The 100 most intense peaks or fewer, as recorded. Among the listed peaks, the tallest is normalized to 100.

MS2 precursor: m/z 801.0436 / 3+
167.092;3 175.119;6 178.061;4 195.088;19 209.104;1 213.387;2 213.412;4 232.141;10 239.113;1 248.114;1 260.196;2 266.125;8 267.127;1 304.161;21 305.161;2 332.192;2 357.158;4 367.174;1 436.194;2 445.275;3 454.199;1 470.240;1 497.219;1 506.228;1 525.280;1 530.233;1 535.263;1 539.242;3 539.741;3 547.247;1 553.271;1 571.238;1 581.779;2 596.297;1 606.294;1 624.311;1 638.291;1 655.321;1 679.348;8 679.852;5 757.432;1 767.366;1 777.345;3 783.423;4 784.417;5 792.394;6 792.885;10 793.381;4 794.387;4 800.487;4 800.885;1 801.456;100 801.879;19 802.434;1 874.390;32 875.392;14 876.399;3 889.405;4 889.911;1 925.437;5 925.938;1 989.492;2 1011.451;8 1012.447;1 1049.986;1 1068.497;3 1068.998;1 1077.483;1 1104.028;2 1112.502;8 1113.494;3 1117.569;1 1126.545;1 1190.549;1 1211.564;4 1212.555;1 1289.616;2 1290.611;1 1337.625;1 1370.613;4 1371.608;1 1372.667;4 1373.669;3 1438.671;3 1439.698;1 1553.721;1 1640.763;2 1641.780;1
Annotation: a2 = 167.092; y1 = 175.119; b2 = 195.088; internal HA = 209.104; internal TH = 239.113; b3-H2O = 248.114; b3 = 266.125; b3 M+1 = 267.127; y2 = 304.161; y2 M+1 = 305.161; b4 = 367.174; b5-H2O = 436.194; b5 = 454.199; y8-H2O++ = 497.219; y8++ = 506.228; a6 = 525.280; b12-H2O++ = 530.233; b6-H2O = 535.263; b12++ = 539.242; b12++ M+1 = 539.741; y4 = 547.247; b6 = 553.271; internal PTEQD = 571.238; y10++ = 606.294; b7 = 624.311; y6 = 777.345; y7 = 874.390; y7 M+1 = 875.392; y7 M+2 = 876.399; y16++ = 889.405; y16++ M+1 = 889.911; y8 = 1011.451; y8 M+1 = 1012.447; y20++ = 1068.497; y20++ M+1 = 1068.998; b12 = 1077.483; y21++ = 1104.028; y9 = 1112.502; b13 = 1190.549; y10 = 1211.564; b14 = 1289.616; b14 M+1 = 1290.611; b15-H2O = 1372.667; b15-H2O M+1 = 1373.669; y13 = 1438.671; y14 = 1553.721; y15 = 1640.763
Sequences that fit: {"GHATSVAHSDGGIVTHPTEQDER": "almost certain, 99%"}
Monoisotopic mass: 2400.1054 Da | Precursor error: +1.5 ppm | Share of listed intensity explained: 45% | Backbone bonds with an ion: 18 of 22 | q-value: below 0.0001 | Protein's organism: Dreissena polymorpha | Measured neutral mass: 2400.109 Da | Order not fixed by the main ion series: G1-H2, T18-E19, Q20-D21

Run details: Sample from Dreissena polymorpha. The digestion used trypsin. MS instrument: Q Exactive.